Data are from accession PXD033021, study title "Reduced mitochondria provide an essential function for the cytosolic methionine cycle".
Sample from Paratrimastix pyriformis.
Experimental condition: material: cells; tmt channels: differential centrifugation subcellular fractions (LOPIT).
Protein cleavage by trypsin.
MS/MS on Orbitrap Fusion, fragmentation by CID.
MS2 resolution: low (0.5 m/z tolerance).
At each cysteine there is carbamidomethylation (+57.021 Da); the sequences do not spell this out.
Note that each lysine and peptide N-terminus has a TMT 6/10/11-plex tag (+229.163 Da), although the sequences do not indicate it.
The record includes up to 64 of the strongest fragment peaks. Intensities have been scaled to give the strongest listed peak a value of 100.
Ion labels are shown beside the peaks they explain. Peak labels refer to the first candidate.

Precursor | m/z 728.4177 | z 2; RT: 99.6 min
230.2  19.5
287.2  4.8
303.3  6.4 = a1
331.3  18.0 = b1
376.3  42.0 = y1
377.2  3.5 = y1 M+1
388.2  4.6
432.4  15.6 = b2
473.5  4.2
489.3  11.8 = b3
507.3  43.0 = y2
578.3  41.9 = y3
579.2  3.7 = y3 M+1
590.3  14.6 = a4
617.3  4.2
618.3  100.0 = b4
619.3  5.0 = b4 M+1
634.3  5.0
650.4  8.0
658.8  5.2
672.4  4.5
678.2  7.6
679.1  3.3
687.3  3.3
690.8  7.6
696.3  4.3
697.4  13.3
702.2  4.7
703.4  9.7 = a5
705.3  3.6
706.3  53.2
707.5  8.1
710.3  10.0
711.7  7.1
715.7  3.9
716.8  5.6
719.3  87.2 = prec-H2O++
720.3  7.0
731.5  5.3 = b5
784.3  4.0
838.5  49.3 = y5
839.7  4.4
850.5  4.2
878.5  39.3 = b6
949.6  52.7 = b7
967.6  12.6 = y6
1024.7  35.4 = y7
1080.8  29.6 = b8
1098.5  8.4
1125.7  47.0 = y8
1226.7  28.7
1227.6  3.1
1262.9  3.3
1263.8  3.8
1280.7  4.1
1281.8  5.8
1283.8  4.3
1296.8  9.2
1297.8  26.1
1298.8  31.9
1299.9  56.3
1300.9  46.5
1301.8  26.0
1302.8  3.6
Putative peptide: TTGEIFAMK, probability 99%
Modifications: only the fixed ones; Elemental formula: C60[13C]8H112N12[15N]2O18S; Calculated monoisotopic mass: 1454.8209 Da; Precursor mass error: -0.0 ppm; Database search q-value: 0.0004; Species: Paratrimastix pyriformis